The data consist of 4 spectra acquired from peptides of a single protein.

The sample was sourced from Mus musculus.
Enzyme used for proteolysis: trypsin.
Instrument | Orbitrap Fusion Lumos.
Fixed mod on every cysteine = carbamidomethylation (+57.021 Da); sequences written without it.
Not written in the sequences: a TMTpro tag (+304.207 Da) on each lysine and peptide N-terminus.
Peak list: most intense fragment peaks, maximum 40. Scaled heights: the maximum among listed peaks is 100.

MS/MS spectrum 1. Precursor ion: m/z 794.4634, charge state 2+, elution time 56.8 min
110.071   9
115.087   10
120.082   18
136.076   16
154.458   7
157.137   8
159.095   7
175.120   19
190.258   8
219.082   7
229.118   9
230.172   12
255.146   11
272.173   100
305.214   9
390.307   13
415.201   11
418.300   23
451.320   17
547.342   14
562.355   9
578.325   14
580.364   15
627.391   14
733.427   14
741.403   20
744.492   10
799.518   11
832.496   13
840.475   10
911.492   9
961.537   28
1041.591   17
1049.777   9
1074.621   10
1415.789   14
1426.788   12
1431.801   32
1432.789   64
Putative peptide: LEWVEIIEPR (confidence 99%)
Peak identities:
175.12: y(1)
272.17: y(2)
627.39: y(5)
1041.59: y(8)
418.30: b(1)
547.34: b(2)
733.43: b(3)
832.50: b(4)
961.54: b(5)
1074.62: b(6)
255.15: y(2)-17
390.31: a(1)
229.12: int VE
415.20: int EWV
159.10: Imm-W
305.21: intact tag

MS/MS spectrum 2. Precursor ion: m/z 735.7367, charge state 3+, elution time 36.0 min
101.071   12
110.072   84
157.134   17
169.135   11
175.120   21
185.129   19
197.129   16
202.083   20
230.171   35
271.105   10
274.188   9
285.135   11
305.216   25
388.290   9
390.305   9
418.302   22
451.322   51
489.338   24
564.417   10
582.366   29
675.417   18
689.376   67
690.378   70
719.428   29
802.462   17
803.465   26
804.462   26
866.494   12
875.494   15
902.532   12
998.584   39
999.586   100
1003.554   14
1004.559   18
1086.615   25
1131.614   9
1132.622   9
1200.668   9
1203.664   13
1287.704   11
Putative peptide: LAWEAQQAHFHMK (confidence 99%)
Peak identities:
451.32: y(1)
582.37: y(2)
719.43: y(3)
866.49: y(4)
418.30: b(1)
489.34: b(2)
675.42: b(3)
804.46: b(4)
875.49: b(5)
1003.55: b(6)
1131.61: b(7)
390.31: a(1)
101.07: Imm-Q
110.07: Imm-H
305.22: intact tag
1132.62: b(7) 13C

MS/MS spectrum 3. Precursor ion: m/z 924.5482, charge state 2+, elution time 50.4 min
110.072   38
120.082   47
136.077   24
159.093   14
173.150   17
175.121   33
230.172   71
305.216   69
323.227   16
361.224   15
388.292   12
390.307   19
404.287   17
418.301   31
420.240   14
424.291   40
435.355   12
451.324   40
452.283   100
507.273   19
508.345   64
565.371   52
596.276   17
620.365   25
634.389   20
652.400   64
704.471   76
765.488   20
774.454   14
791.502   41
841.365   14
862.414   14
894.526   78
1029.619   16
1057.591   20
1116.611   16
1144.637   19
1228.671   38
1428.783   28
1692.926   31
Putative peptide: FLSLEYSPVGK (confidence 99%)
Peak identities:
451.32: y(1)
508.35: y(2)
704.47: y(4)
791.50: y(5)
452.28: b(1)
565.37: b(2)
652.40: b(3)
765.49: b(4)
894.53: b(5)
1057.59: b(6)
1144.64: b(7)
774.45: y(5)-17
634.39: b(3)-18
424.29: a(1)
120.08: Imm-F
136.08: Imm-Y
305.22: intact tag

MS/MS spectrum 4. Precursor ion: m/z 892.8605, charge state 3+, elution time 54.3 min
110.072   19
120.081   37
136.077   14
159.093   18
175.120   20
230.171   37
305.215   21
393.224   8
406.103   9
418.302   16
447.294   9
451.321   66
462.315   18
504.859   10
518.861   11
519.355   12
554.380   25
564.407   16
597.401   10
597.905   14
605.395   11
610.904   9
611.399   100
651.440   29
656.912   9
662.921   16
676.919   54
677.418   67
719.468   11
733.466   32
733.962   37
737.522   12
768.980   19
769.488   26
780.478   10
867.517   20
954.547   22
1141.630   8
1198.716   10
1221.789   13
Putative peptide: KVSIANMLAWSSESIK (confidence 99%)
Peak identities:
451.32: y(1)
564.41: y(2)
651.44: y(3)
780.48: y(4)
867.52: y(5)
954.55: y(6)
737.52: b(1)
462.32: b(3)^2
518.86: b(4)^2
554.38: b(5)^2
1221.79: b(6)
611.40: b(6)^2
676.92: b(7)^2
733.47: b(8)^2
768.98: b(9)^2
159.09: Imm-W
305.22: intact tag
677.42: b(7)^2 13C
733.96: b(8)^2 13C
769.49: b(9)^2 13C

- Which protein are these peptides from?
  Rho GTPase-activating protein 39 (Arhgap39, P59281).

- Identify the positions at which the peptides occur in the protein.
  LEWVEIIEPR (28-37), FLSLEYSPVGK (378-388), LAWEAQQAHFHMK (552-564), KVSIANMLAWSSESIK (706-721).

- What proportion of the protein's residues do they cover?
  50 of the 1107 residues, or 5%.